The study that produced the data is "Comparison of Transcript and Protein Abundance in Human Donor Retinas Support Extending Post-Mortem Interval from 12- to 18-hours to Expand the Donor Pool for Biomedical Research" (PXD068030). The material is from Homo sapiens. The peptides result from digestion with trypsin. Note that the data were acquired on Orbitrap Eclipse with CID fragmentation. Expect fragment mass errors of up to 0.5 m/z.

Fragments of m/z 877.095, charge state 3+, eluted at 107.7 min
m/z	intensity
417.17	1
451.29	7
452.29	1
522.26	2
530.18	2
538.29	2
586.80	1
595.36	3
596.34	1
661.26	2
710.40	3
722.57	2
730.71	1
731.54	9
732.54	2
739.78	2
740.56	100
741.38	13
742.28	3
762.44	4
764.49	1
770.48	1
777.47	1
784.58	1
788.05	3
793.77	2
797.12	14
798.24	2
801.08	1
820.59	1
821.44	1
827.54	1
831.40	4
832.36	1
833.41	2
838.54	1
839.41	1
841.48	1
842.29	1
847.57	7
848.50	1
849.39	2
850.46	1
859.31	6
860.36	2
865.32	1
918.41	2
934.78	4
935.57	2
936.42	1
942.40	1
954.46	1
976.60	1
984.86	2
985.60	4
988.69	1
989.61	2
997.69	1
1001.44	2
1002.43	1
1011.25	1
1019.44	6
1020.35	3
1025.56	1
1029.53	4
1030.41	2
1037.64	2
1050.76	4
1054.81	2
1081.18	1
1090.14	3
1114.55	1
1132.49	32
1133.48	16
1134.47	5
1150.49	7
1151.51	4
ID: [+42.0106]-MENLMTSSTLPPLFADEDGSK[+304.2071]
Chance of being right: 99%
Modified residues: acetylation on the N-terminus and a TMTpro tag on K21; Matched intensity: 69%; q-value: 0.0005; Protein match: High mobility group protein 20A (HMG20A, Q9NP66); Position in protein: 1-21; Species: Homo sapiens; Precursor neutral mass: 2628.263 Da; Residues whose order the peaks leave open: M1-L4, M5-T6, P11-E17
Peak identities: y1+ at 451.29 | y1+ 13C at 452.29 | b4+ at 530.18 | y2+ at 538.29 | y3+ at 595.36 | y3+ 13C at 596.34 | y4+ at 710.40 | y11-H2O++ at 731.54 | y11++ at 740.56 | b6+ at 762.44 | y12++ at 797.12 | b7-H2O+ at 831.40 | b7-H2O+ 13C at 832.36 | y13++ at 847.57 | b7+ at 849.39 | b7+ 13C at 850.46 | b8-H2O+ at 918.41 | b9-H2O+ at 1019.44 | y17++ at 1050.76 | b20++ at 1090.14 | b10-H2O+ at 1132.49 | b10-H2O+ 13C at 1133.48 | b10+ at 1150.49 | b10+ 13C at 1151.51